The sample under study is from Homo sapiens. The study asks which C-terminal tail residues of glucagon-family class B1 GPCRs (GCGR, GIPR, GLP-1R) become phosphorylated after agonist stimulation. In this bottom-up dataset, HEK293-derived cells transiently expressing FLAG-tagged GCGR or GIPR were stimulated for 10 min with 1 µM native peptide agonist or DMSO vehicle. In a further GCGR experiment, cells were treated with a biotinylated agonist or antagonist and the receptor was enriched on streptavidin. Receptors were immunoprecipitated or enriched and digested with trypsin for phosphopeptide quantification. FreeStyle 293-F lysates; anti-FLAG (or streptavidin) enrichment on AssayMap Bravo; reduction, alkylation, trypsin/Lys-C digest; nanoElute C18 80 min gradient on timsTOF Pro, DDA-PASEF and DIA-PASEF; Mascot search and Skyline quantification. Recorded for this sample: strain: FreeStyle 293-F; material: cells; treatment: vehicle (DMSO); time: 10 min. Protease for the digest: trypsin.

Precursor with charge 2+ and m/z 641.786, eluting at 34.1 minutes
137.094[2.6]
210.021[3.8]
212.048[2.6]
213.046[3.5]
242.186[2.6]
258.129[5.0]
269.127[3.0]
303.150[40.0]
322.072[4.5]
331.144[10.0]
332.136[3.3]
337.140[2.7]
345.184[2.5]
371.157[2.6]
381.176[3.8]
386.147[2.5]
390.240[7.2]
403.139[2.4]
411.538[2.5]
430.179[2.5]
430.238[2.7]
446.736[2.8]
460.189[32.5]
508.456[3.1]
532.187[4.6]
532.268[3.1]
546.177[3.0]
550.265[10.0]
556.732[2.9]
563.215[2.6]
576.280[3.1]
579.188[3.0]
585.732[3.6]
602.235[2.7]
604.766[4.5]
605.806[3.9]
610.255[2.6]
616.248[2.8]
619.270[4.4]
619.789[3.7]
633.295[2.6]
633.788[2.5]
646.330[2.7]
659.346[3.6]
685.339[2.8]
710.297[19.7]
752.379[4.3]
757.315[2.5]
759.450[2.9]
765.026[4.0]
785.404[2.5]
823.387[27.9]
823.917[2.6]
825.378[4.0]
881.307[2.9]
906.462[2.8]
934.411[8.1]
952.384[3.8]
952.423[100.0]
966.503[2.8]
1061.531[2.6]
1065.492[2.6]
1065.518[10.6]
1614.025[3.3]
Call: [Carbamidomethyl]-C[Carbamidomethyl]IELC[Carbamidomethyl]C[Carbamidomethyl]GSVK (90%)
Modified residues: carbamidomethylation on the N-terminus, carbamidomethylation on C1, carbamidomethylation on C5 and carbamidomethylation on C6
Calculated monoisotopic mass: 1281.5516 Da
Explained intensity: 61%
Cleavages seen: 6 of 9
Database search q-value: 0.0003
Taxon: Homo sapiens
Order not fixed by the main ion series: G7-K10
Peak annotations:
137.094[2.6] ?
210.021[3.8] ?
212.048[2.6] ?
213.046[3.5] ?
242.186[2.6] ?
258.129[5.0] ?
269.127[3.0] ?
303.150[40.0] a2
322.072[4.5] ?
331.144[10.0] b2
332.136[3.3] ?
337.140[2.7] ?
345.184[2.5] ?
371.157[2.6] ?
381.176[3.8] ?
386.147[2.5] ?
390.240[7.2] y4
403.139[2.4] ?
411.538[2.5] ?
430.179[2.5] ?
430.238[2.7] ?
446.736[2.8] ?
460.189[32.5] b3
508.456[3.1] ?
532.187[4.6] ?
532.268[3.1] ?
546.177[3.0] ?
550.265[10.0] y5
556.732[2.9] ?
563.215[2.6] ?
576.280[3.1] ?
579.188[3.0] ?
585.732[3.6] ?
602.235[2.7] ?
604.766[4.5] ?
605.806[3.9] ?
610.255[2.6] ?
616.248[2.8] ?
619.270[4.4] ?
619.789[3.7] ?
633.295[2.6] ?
633.788[2.5] ?
646.330[2.7] ?
659.346[3.6] ?
685.339[2.8] ?
710.297[19.7] y6
752.379[4.3] ?
757.315[2.5] ?
759.450[2.9] ?
765.026[4.0] ?
785.404[2.5] ?
823.387[27.9] y7
823.917[2.6] ?
825.378[4.0] ?
881.307[2.9] ?
906.462[2.8] ?
934.411[8.1] y8-18
952.384[3.8] ?
952.423[100.0] y8
966.503[2.8] ?
1061.531[2.6] ?
1065.492[2.6] ?
1065.518[10.6] y9
1614.025[3.3] ?